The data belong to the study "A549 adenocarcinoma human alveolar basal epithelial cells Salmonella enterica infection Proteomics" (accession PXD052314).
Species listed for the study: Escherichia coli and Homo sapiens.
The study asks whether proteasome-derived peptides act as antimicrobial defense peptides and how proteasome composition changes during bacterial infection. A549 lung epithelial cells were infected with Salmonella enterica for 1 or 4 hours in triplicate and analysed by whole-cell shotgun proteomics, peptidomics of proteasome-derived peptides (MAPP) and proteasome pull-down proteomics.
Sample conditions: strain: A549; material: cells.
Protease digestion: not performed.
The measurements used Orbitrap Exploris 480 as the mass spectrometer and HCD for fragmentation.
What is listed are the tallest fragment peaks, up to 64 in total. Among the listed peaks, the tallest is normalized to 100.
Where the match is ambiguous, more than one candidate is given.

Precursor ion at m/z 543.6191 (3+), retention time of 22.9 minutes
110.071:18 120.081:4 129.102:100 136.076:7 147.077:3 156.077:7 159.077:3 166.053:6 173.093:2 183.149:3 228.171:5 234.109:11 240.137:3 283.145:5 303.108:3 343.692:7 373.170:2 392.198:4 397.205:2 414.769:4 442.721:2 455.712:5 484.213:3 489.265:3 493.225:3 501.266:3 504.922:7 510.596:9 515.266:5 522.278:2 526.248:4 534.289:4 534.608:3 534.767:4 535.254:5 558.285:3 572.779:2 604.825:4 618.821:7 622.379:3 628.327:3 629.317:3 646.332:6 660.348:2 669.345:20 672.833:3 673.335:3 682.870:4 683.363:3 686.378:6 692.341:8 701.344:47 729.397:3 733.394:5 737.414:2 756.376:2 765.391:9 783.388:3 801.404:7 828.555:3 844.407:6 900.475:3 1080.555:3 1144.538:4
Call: VKGSIDEVDKRVHM[Oxidation], almost certain
PTMs: oxidation on M14
Calculated mass: 1627.8352 Da
Precursor mass error: +0.2 ppm
Share of listed intensity explained: 42%
Cleavages seen: 11 of 13
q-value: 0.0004
From protein: 26S proteasome non-ATPase regulatory subunit 13 (PSMD13, Q9UNM6)
Protein positions: 320-333
Precursor neutral mass: 1627.835 Da
Stretches of unproven order: R11-H13
Peak assignments:
- 110.071: H immonium
- 166.053: y1
- 228.171: b2
- 343.692: y5++
- 373.170: int. GSID
- 392.198: y6-H2O++
- 510.596: y13+++
- 515.266: y8++
- 558.285: y4
- 572.779: y9++
- 622.379: y5-CH4SO
- 629.317: y10++
- 669.345: y5-NH3
- 672.833: y11++
- 673.335: y11++ M+1
- 686.378: y5
- 692.341: y12-H2O++
- 701.344: y12++
- 733.394: y13-CH4SO++
- 765.391: y13++
- 783.388: y6-H2O
- 801.404: y6
- 900.475: y7
- 1144.538: y9